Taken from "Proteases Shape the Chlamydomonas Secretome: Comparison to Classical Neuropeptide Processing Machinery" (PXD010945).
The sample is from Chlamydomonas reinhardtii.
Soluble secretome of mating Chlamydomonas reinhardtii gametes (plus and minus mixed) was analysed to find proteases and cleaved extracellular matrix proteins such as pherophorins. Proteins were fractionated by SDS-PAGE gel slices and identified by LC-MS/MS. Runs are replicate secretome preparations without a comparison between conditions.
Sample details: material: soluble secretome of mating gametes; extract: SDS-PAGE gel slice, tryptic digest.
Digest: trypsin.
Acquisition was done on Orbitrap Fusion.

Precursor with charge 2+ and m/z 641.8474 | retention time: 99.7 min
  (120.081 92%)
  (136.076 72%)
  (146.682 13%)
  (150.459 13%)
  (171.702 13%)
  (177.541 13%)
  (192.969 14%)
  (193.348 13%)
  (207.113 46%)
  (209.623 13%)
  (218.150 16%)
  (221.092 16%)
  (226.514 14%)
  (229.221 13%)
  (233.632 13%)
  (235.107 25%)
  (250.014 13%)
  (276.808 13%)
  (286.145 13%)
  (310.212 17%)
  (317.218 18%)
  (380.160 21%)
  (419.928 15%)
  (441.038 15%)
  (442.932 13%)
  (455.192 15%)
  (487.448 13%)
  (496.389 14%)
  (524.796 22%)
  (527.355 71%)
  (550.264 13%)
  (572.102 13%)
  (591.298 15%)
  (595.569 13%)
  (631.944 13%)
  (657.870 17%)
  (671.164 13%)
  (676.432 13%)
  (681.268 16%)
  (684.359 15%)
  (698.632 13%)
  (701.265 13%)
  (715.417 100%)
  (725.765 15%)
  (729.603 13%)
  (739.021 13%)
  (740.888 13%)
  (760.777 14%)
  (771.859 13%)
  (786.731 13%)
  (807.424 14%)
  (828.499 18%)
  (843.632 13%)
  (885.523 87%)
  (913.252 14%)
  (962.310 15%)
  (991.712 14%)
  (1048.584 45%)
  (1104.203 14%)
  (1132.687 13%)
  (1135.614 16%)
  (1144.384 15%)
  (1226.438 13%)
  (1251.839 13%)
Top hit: FSYGLGMPLVAK
Conf.: 99%
Formula: C61H95N13O15S; Precursor mass error: +0.9 ppm; Explained intensity: 53%; Cleavages seen: 8 of 11; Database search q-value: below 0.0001; Neutral mass: 1281.680 Da; Stretches of unproven order: G6-M7, P8-L9, A11-K12
Peak annotations:
  (120.081 92%) = imm(F)
  (136.076 72%) = imm(Y)
  (146.682 13%) = ?
  (150.459 13%) = ?
  (171.702 13%) = ?
  (177.541 13%) = ?
  (192.969 14%) = ?
  (193.348 13%) = ?
  (207.113 46%) = a_2
  (209.623 13%) = ?
  (218.150 16%) = y_2
  (221.092 16%) = YG internal
  (226.514 14%) = ?
  (229.221 13%) = ?
  (233.632 13%) = ?
  (235.107 25%) = b_2
  (250.014 13%) = ?
  (276.808 13%) = ?
  (286.145 13%) = ?
  (310.212 17%) = PLV internal
  (317.218 18%) = y_3
  (380.160 21%) = b_3-18
  (419.928 15%) = ?
  (441.038 15%) = ?
  (442.932 13%) = ?
  (455.192 15%) = b_4
  (487.448 13%) = ?
  (496.389 14%) = ?
  (524.796 22%) = y_10^2
  (527.355 71%) = y_5
  (550.264 13%) = b_5-18
  (572.102 13%) = ?
  (591.298 15%) = ?
  (595.569 13%) = ?
  (631.944 13%) = ?
  (657.870 17%) = ?
  (671.164 13%) = ?
  (676.432 13%) = ?
  (681.268 16%) = ?
  (684.359 15%) = ?
  (698.632 13%) = ?
  (701.265 13%) = ?
  (715.417 100%) = y_7
  (725.765 15%) = ?
  (729.603 13%) = ?
  (739.021 13%) = ?
  (740.888 13%) = ?
  (760.777 14%) = ?
  (771.859 13%) = ?
  (786.731 13%) = ?
  (807.424 14%) = ?
  (828.499 18%) = y_8
  (843.632 13%) = ?
  (885.523 87%) = y_9
  (913.252 14%) = ?
  (962.310 15%) = ?
  (991.712 14%) = ?
  (1048.584 45%) = y_10
  (1104.203 14%) = ?
  (1132.687 13%) = ?
  (1135.614 16%) = y_11
  (1144.384 15%) = ?
  (1226.438 13%) = ?
  (1251.839 13%) = ?